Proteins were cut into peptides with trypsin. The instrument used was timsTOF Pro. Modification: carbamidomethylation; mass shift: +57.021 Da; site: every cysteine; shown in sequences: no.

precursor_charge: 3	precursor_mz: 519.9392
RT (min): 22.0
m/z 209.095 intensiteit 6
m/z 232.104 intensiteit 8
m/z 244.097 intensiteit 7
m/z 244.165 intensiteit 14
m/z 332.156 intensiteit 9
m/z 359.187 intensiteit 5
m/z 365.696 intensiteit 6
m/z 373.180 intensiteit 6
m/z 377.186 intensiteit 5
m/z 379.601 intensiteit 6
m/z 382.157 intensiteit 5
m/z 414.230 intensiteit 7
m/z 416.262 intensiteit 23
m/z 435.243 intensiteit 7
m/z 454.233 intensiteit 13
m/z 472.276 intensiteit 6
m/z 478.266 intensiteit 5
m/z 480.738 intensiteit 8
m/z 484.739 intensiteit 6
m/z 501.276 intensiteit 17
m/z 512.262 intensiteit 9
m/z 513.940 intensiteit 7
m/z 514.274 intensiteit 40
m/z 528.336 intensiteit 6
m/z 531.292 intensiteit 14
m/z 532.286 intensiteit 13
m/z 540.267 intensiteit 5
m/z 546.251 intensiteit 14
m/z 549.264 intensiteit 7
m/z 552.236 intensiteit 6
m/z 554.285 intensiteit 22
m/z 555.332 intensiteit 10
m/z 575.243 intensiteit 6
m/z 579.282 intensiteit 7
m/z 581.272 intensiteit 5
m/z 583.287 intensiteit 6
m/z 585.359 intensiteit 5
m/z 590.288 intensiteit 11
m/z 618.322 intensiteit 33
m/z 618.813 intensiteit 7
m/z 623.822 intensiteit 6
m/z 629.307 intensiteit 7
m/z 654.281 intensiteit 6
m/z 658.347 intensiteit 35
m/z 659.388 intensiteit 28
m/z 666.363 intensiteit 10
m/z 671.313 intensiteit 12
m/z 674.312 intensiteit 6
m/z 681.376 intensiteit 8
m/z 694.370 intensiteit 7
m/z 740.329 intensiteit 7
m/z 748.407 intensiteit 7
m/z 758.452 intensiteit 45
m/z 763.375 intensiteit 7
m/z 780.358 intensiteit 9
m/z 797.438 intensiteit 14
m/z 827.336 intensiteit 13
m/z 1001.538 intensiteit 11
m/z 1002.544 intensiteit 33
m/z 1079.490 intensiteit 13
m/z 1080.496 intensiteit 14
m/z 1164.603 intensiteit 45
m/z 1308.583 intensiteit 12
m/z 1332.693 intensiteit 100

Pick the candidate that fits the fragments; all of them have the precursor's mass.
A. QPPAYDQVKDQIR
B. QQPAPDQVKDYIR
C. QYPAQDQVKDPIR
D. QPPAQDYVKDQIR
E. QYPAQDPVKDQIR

A. Count the b and y ions that match: 10 for A, 1 for B, 0 for C, 8 for D and 5 for E.

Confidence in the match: 0.99
Fragment annotation:
209.10	b(2)-NH3
377.19	b(4)-NH3
416.26	y(3)
435.24	y(7)-NH3²⁺
501.28	y(8)²⁺
513.94	p-H2O³⁺
514.27	b(9)²⁺
531.29	y(4)
575.24	int(PAYDQ)
618.32	y(10)²⁺
654.28	b(6)-H2O
658.35	y(11)-NH3²⁺
659.39	y(5)
674.31	int(PAYDQV)
758.45	y(6)
1001.54	y(8)
1164.60	y(9)
1332.69	y(11)